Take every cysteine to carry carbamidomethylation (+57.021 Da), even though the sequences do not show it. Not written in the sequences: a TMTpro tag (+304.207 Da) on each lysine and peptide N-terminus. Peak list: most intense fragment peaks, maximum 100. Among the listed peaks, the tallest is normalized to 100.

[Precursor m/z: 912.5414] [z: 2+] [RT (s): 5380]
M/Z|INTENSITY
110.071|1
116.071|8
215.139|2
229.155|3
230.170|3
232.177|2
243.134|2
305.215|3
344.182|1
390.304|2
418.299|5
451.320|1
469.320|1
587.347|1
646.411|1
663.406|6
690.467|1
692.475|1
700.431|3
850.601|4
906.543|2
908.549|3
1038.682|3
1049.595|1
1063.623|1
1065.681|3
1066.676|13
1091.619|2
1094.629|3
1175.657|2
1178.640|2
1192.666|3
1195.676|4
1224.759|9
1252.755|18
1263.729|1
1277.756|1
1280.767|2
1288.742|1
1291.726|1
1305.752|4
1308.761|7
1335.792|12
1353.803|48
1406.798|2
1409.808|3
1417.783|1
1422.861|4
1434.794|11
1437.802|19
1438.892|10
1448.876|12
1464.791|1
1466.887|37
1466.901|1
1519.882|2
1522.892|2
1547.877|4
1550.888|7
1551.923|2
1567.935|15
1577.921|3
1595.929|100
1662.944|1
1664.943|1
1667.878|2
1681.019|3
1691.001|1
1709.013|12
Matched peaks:
| m/z | ion |
|---|---|
| 116.071 | y1 |
| 229.155 | y2 |
| 1406.798 | y9 |
| 418.299 | b1 |
| 850.601 | b2 |
| 1066.676 | b4 |
| 1252.755 | b5 |
| 1353.803 | b6 |
| 1466.887 | b7 |
| 1595.929 | b8 |
| 1709.013 | b9 |
| 1335.792 | b6-H2O |
| 1448.876 | b7-H2O |
| 1577.921 | b8-H2O |
| 1691.001 | b9-H2O |
| 390.304 | a1 |
| 1038.682 | a4 |
| 1224.759 | a5 |
| 1438.892 | a7 |
| 1567.935 | a8 |
| 1681.019 | a9 |
| 215.139 | int(TL) |
| 243.134 | int(LE) |
| 344.182 | int(TLE) |
| 305.215 | cleaved tag |
Suggested sequence: IKSEWTLELP, probability 99%
Modifications: only the fixed ones | Monoisotopic mass: 1823.0690 Da | Mass error: -0.4 ppm | Matched intensity: 71% | Backbone bonds with an ion: 8 of 9 | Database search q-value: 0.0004 | Measured neutral mass: 1823.068 Da

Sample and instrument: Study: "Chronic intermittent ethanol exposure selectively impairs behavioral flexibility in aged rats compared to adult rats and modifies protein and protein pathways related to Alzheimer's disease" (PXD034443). Origin (species): Rattus norvegicus. Sample details: material: hippocampus; time: aged (70 weeks old at start); tmt mix: ethanol gavage and water gavage rats; fraction: 10. Protein cleavage by trypsin. The instrument was Q Exactive HF.